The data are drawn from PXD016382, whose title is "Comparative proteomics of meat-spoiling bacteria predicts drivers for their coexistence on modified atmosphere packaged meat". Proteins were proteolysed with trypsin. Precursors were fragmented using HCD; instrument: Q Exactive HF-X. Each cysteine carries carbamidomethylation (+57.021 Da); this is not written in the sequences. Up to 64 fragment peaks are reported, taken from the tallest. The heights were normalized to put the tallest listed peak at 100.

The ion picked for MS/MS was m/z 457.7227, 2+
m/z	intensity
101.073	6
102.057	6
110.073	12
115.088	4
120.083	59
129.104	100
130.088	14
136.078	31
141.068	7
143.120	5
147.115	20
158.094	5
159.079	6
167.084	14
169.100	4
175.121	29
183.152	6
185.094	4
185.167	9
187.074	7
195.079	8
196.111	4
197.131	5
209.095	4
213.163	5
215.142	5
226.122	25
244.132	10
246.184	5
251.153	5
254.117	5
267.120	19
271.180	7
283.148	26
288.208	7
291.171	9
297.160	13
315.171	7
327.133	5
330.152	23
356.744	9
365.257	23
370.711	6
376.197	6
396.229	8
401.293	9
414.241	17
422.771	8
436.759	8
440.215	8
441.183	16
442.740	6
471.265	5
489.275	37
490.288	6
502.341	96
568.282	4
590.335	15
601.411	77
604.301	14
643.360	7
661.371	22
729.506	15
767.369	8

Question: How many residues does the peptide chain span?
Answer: It contains 8 residues.

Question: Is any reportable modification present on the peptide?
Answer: No modification to report.

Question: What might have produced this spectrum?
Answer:
1. FYDPTSGK (99%)

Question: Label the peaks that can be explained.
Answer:
129.104,y1-H2O
120.083,imm. F
489.275,y5
136.078,imm. Y
283.148,a2
147.115,y1
604.301,y6
130.088,y1-NH3
291.171,y3
767.369,y7
471.265,y5-H2O
Apparently also in the isolation window: ADKVTILR (2+, m/z 458.29): y1 175.121, b2 187.074, y2 288.208, b3 315.171, y3 401.293, b4 414.241, y4 502.341, y5 601.411, y6 729.506